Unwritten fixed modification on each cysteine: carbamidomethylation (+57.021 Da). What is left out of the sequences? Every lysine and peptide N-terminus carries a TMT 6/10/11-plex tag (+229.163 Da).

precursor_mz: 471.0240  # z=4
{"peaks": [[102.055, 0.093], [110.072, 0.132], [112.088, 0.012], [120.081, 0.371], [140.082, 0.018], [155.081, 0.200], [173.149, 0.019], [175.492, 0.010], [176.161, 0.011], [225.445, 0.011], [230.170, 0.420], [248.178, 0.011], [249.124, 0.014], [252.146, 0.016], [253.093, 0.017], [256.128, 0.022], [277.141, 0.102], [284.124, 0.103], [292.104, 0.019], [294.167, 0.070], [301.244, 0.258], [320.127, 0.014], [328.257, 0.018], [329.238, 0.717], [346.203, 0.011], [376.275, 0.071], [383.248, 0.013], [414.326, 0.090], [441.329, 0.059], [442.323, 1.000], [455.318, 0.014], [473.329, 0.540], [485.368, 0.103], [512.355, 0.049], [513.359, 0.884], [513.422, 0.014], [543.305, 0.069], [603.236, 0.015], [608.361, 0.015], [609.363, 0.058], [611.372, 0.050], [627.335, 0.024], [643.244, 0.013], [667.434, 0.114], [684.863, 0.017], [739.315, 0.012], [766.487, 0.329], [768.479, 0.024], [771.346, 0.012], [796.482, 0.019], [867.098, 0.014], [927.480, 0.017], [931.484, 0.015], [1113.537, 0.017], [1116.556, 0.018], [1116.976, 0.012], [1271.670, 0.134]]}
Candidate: VLAPGEFGN[+0.9840]HRPK
Est. probability: 95%
Competing matches: none in contention
Calculated monoisotopic mass: 1880.0674 Da
Precursor mass error: -0.3 ppm
Backbone bonds with an ion: 9 of 12
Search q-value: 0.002
Protein match: BMP-2-inducible protein kinase (BMP2K, Q9NSY1)
Protein's organism: Homo sapiens
Precursor neutral mass: 1880.067 Da
Residues the ladder does not order: F7-N9, H10-R11
What each peak is: immonium E (102.055), immonium H (110.072), immonium R-NH3 (112.088), immonium F (120.081), int. PG (155.081), intact tag (230.170), int. N[+0.9840]H (253.093), int. PGE (284.124), int. HR (294.167), a1 (301.244), b1 (329.238), y1 (376.275), a2 (414.326), b2 (442.323), y2-H2O (455.318), y2 (473.329), a3 (485.368), b3 (513.359), y7 2+ (543.305), y9-H2O 2+ (627.335), b5 (667.434), y10 2+ (684.863), y4 (766.487), a6 (768.479), b6 (796.482), y9 (1271.670)

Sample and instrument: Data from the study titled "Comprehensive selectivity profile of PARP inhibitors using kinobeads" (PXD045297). The sample was taken from Homo sapiens. The sample: material: lysate mix of HEK293, K-562, HepG2 cells and placenta; method: kinobeads pull-down, TMT labelled. Protein cleavage by trypsin.